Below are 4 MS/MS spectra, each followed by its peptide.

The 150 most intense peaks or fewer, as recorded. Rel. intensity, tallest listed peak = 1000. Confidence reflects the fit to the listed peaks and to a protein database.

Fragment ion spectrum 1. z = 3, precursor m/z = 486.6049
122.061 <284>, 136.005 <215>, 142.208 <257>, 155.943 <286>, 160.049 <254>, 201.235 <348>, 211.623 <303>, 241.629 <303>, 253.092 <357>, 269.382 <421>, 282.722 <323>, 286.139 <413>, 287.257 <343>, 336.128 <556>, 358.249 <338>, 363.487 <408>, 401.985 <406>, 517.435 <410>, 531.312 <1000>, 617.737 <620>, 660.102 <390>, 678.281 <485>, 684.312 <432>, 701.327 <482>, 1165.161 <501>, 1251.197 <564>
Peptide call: DHTIFSLIDGLVK (fairly high, 90%)
Chemical formula: C67H108N16O20
Backbone bonds with an ion: 3 of 12
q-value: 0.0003
Ions assigned:
y5 531.312
b2 253.092
b6 701.327
b3-H2O 336.128
internal IDG 286.139

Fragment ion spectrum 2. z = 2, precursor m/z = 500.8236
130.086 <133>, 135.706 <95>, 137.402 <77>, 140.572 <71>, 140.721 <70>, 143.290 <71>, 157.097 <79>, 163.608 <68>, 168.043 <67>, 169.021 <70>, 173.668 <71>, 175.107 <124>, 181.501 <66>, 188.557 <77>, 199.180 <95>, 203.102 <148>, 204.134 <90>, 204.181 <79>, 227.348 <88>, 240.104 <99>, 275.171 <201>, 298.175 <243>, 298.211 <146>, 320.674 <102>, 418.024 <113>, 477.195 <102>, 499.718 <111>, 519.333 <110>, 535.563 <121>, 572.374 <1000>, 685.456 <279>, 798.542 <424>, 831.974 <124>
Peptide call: TTLLLALAGK (high, 99%)
Chemical formula: C46H85N11O13
Backbone bonds with an ion: 5 of 9
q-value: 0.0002
Ions assigned:
y2 204.134
y3 275.171
y6 572.374
y7 685.456
y8 798.542
b2 203.102
y1-NH3 130.086
b3-H2O 298.175
a2 175.107
internal LLA 298.211

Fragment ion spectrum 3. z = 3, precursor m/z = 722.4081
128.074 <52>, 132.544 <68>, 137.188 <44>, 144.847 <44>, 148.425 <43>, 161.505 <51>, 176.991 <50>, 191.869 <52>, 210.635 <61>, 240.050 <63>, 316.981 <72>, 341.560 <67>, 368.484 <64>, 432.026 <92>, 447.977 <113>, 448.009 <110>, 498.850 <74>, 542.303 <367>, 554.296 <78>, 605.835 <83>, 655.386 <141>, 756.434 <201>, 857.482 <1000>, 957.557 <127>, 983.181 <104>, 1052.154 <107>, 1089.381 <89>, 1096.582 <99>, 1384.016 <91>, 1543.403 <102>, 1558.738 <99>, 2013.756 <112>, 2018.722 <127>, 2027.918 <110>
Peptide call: MLGALQSPAINLVTTLQAPAR (fairly high, 90%)
Chemical formula: C95H165N27O28S
Backbone bonds with an ion: 5 of 20
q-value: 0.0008
Ions assigned:
y5 542.303
y6 655.386
y7 756.434
y8 857.482
b11 1096.582

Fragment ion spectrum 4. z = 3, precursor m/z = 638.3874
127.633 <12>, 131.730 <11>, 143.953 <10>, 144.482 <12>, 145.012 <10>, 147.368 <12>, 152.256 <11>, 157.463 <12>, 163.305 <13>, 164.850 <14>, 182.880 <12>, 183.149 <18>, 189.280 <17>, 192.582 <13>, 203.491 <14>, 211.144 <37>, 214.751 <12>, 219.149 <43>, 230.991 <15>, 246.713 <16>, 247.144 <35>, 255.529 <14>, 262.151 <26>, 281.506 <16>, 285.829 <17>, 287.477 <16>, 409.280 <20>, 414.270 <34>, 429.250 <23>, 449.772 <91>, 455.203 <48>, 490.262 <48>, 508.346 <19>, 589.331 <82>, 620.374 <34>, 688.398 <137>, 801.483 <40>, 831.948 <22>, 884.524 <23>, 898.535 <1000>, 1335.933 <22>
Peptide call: VFLSILQTIPLVVVESR (fairly high, 90%)
Chemical formula: C90H153N21O24
Backbone bonds with an ion: 7 of 16
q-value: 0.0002
Ions assigned:
y2 262.151
y4 490.262
y5 589.331
y6 688.398
y8 898.535
y8++ 449.772
b2 247.144
b7 801.483
b4-H2O 429.250
b8-H2O 884.524
a2 219.149
internal IP-CO 183.149
internal IP 211.144
internal PLVV 409.280
internal PLVVV 508.346

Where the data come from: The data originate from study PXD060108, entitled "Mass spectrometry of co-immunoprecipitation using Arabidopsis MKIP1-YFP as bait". Source organism: Arabidopsis thaliana. Co-immunoprecipitation with anti-YFP beads coupled to shotgun proteomics was used to identify proteins bound to the plastid protein MKIP1 in Arabidopsis lines expressing MKIP1-YFP, with untransformed wild-type (Col-0) plants as controls. Three independent experiments with multiple replicate plants were analysed separately. Digested with trypsin. Instrument | Q Exactive. Fragment peaks have been charge-reduced to 1+ wherever their charge could be determined.